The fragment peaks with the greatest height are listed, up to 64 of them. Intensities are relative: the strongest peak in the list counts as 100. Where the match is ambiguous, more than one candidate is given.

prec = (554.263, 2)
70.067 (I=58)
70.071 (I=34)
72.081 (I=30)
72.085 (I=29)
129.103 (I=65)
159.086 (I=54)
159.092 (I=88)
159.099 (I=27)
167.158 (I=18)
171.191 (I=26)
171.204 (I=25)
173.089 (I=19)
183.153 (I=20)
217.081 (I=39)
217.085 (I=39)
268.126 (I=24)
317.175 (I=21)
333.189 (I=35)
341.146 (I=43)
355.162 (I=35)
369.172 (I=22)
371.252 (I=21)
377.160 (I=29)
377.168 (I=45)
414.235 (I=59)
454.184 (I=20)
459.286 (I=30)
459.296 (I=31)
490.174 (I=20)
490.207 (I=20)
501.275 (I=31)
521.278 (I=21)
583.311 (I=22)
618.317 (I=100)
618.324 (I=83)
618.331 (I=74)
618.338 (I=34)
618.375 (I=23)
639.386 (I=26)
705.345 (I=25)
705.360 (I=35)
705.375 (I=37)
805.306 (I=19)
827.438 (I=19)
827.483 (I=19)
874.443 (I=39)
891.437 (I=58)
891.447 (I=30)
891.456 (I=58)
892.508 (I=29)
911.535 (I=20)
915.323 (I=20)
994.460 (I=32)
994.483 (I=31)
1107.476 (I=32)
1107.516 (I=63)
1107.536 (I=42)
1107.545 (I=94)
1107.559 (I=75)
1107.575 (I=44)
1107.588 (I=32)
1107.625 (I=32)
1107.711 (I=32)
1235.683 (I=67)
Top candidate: SEWSPSTKW
Probability: 0.99
Bonds covered: 5 of 8; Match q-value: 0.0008; From protein: Interleukin-4 receptor subunit alpha (IL4R, P24394); Location: 213-221; Species: Homo sapiens; Residues the ladder does not order: S1-E2, S6-T7, K8-W9
Interpreted peaks:
- 70.07: imm P
- 159.09: imm W
- 217.08: b2
- 333.19: y2
- 521.28: y4
- 618.32: y5
- 705.36: y6
- 891.44: y7
- 1107.52: p

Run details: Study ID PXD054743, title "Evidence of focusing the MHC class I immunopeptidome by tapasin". The sample comes from Homo sapiens. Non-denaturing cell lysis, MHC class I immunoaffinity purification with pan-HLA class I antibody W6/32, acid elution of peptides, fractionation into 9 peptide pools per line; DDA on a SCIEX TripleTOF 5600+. Sample details: strain: LCL 721.220; material: B-lymphoblast cell line; genotype: HLA-B*44:02 with tapasin; extract: MHC class I immunoaffinity purified peptides, acid eluted; fraction: 7. Prep note: protease digestion skipped. MS used: TripleTOF 5600.